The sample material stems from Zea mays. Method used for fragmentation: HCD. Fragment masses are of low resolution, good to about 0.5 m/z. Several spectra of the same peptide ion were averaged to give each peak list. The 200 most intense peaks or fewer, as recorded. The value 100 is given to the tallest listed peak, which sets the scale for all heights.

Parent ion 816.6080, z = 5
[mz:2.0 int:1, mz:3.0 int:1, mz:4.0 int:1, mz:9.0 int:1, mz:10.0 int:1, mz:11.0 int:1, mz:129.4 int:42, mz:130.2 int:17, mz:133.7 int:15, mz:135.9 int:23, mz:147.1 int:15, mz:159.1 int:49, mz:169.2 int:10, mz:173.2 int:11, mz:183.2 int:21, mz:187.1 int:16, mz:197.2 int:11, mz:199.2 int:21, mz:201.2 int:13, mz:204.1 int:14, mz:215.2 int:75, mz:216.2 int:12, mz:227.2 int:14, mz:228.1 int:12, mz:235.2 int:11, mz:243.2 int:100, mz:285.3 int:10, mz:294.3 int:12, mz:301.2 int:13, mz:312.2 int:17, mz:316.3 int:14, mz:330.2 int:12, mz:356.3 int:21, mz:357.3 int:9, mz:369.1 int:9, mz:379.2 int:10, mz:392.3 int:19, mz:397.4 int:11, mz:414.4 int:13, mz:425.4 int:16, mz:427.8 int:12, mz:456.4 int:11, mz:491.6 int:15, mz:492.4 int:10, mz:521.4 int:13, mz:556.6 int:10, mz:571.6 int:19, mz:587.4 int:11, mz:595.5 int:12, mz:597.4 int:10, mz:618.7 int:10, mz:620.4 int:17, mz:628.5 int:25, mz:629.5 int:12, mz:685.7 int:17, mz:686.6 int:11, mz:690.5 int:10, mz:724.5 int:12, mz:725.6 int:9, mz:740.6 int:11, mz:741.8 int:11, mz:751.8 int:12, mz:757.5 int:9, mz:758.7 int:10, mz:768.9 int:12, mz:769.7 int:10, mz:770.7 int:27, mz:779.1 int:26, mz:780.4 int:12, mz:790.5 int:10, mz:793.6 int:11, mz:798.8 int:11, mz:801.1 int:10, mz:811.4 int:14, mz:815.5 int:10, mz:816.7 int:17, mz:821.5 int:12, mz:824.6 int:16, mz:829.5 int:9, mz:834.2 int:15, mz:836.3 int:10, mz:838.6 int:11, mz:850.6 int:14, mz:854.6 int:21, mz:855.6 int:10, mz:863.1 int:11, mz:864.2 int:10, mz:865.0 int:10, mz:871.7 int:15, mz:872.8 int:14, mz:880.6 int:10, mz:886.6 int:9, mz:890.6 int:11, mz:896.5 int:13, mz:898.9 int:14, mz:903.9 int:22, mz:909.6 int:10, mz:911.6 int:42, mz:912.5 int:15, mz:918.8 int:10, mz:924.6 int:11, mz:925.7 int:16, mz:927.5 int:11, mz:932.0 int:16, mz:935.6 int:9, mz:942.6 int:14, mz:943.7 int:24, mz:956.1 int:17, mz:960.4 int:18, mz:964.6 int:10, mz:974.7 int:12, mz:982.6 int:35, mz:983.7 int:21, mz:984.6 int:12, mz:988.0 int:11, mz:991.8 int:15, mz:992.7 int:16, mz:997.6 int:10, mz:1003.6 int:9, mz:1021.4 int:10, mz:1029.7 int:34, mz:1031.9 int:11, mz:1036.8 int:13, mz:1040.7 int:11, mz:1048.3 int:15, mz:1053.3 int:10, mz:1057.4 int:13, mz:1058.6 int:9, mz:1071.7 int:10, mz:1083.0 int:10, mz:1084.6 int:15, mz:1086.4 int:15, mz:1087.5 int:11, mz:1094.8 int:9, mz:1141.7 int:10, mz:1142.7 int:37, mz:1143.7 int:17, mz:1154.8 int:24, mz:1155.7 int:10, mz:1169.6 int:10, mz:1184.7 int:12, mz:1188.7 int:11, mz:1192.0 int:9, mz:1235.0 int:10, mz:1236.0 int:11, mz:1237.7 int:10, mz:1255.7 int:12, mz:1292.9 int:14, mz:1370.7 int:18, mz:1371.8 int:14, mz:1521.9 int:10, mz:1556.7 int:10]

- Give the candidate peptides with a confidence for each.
  1) LEILESIKEEPITIYHIGEEWWDLC[Carbamidomethyl]AGPHVESTGK (prob. 99%)

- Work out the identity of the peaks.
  {"243.2": "b2", "215.2": "a2", "159.1": "imm. W", "911.6": "y9", "1142.7": "y11", "982.6": "y10", "1029.7": "y18 2+", "1154.8": "y20 2+", "356.3": "b3", "983.7": "y10 isotope", "854.6": "y8", "392.3": "y4", "1370.7": "y13", "1143.7": "y11 isotope", "620.4": "y6", "912.5": "y9 isotope", "1086.4": "y19 2+", "1292.9": "y22 2+ or b33 3+", "1371.8": "y13 isotope", "204.1": "y2", "521.4": "y5", "1255.7": "y12", "1184.7": "b10", "909.6": "b8-NH3", "855.6": "y8 isotope", "1237.7": "y12-H2O", "964.6": "y10-H2O", "1556.7": "y14", "886.6": "b15 2+", "757.5": "y7"}

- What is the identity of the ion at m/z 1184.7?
  It is b10 at m/z 1184.7: the first 10 residues (LEILESIKEE), charge 1+.